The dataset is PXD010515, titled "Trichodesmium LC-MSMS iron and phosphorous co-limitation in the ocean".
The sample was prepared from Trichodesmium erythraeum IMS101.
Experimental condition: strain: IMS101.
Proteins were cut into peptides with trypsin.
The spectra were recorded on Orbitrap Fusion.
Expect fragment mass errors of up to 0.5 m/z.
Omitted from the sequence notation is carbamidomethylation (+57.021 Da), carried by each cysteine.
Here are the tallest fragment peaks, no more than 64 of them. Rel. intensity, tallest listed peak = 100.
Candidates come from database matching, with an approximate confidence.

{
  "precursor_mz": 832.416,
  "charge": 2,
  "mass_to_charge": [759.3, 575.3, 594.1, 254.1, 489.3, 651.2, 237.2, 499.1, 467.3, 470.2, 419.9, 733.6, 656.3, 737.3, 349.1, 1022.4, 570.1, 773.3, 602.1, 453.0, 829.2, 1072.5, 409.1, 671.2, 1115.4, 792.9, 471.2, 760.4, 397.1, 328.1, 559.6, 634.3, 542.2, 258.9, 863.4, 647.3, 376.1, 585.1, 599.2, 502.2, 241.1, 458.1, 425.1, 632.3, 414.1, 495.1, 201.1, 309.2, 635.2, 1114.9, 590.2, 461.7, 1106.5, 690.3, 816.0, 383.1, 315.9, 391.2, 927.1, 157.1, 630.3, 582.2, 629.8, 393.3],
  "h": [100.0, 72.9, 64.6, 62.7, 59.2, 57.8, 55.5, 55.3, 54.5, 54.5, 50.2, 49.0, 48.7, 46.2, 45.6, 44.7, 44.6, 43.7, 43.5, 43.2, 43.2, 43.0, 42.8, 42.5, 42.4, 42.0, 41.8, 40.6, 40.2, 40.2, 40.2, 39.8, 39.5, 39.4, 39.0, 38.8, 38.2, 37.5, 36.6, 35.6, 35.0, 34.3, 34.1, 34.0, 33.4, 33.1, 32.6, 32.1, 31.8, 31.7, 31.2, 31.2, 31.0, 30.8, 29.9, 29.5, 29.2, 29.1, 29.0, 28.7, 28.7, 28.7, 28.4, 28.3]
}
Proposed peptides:
1. (pyro)-QFETAEIEALISAMK (confidence 0.90)
Modifications: cyclisation to pyroglutamate on the N-terminus
Elemental formula: C74H118N16O25S
Monoisotopic mass: 1662.8175 Da
Matched intensity: 13%
Bonds covered: 5 of 14
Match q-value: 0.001
Protein's organism: Trichodesmium erythraeum
Observed mass: 1662.817 Da
Stretches of unproven order: Q1-F2, E3-T4, A5-E8, A9-L10, I11-S12, A13-K15
Identified fragments: 349.1 [y3] | 733.6 [y7] | 258.9 [b2] | 489.3 [b4] | 1115.4 [b10] | 629.8 [y12-H2O++] | 241.1 [b2-H2O] | 542.2 [b5-H2O]